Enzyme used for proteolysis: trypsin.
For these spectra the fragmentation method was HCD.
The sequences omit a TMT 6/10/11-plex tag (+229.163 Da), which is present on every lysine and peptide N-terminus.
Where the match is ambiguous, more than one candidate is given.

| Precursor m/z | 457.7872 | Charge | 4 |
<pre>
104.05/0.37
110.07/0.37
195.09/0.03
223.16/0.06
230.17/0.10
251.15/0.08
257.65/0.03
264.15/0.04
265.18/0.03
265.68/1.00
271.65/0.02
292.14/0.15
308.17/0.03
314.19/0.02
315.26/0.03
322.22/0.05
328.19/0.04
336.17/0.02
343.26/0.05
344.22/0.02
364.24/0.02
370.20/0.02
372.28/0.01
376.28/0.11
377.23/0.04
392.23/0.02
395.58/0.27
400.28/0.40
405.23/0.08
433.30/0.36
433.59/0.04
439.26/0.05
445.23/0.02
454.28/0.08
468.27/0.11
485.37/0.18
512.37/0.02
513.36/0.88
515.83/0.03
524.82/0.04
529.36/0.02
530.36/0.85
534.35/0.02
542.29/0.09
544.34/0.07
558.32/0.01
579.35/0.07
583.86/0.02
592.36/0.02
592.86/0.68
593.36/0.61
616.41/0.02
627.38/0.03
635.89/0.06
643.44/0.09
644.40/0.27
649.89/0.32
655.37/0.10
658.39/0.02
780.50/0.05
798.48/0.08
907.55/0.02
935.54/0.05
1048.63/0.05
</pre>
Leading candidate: IGIMPGHIHLPGK (prob. 0.99)
Mods: only the fixed ones; Chemical formula: C79[13C]8H144N20[15N]2O18S; Error: +13.0 ppm; Share of listed intensity explained: 86%; Bond coverage: 12 of 12; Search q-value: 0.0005; Observed mass: 1827.120 Da
Peaks accounted for: 265.68 y3^2, 513.36 b3, 530.36 y3, 592.86 y9^2, 400.28 b2, 104.05 M immonium, 110.07 H immonium, 433.30 y2, 649.89 b10^2, 644.40 b4, 395.58 y9^3, 485.37 a3, 292.14 int. PGH, 376.28 y1, 468.27 b7^2, 230.17 whole tag, 655.37 int. PGHIHL, 542.29 int. PGHIH, 643.44 y4, 251.15 int. HI, 798.48 b6, 405.23 int. PGHI, 544.34 y8^2, 223.16 int. HI-CO, 780.50 y5, 935.54 b7, 343.26 b1, 322.22 y4^2, 1048.63 b8, 439.26 y10^3, 524.82 b8^2, 433.59 b10^3, 315.26 a1, 195.09 int. GH, 515.83 y7^2, 308.17 int. GHI, 658.39 y10^2, 364.24 int. IHL, 344.22 y7^3, 616.41 a4, 445.23 int. GHIH, 907.55 a7, 372.28 a2